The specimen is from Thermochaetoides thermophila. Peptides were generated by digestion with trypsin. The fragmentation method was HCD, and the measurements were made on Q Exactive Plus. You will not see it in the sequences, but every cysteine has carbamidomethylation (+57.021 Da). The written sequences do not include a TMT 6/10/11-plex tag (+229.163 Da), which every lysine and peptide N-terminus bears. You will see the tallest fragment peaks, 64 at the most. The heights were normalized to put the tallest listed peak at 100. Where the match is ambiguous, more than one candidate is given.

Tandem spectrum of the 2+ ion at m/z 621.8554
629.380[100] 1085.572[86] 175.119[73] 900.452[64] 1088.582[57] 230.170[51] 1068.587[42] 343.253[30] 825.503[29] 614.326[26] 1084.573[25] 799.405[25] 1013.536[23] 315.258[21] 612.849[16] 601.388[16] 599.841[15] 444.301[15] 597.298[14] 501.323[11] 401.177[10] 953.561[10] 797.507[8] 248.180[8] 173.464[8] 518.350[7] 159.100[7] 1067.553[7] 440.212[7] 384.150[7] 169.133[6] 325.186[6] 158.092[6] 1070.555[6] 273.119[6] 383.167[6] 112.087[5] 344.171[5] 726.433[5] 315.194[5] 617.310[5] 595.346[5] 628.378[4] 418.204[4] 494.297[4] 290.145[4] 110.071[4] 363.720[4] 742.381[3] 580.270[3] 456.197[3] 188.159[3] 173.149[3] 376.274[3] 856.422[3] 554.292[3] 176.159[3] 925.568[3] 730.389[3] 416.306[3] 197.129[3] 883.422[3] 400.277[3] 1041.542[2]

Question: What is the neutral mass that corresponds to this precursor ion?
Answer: 1241.696 Da, calculated as (m/z − 1.00728) × 2.

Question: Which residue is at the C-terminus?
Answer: Arginine, written R.

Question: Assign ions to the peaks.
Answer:
immonium R-NH3: 112.087
y1-NH3: 158.092
internal PV-CO: 169.133
y1: 175.119
internal PV: 197.129
whole tag: 230.170
y2-NH3: 273.119
y2: 290.145
a1: 315.258
internal QPV: 325.186
b1: 343.253
y3-NH3: 401.177
a2: 416.306
y3: 418.204
internal PVQD: 440.212
b2: 444.301
b3: 501.323
y5-NH3: 597.298
a4: 601.388
p-H2O^2+: 612.849
y5: 614.326
b4: 629.380
b5: 726.433
y6: 742.381
a6: 797.507
y7: 799.405
b6: 825.503
y8-NH3: 883.422
y8: 900.452
a7: 925.568
b7: 953.561
b8: 1068.587

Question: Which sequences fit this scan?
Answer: LTGQPVQDR, near certain, 99%

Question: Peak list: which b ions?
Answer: b1, b2, b3, b4, b5, b6, b7 and b8.

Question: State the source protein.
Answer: 3-phytase (CTHT_0038500, G0S8L4, Chaetomium thermophilum), residues 895 to 903.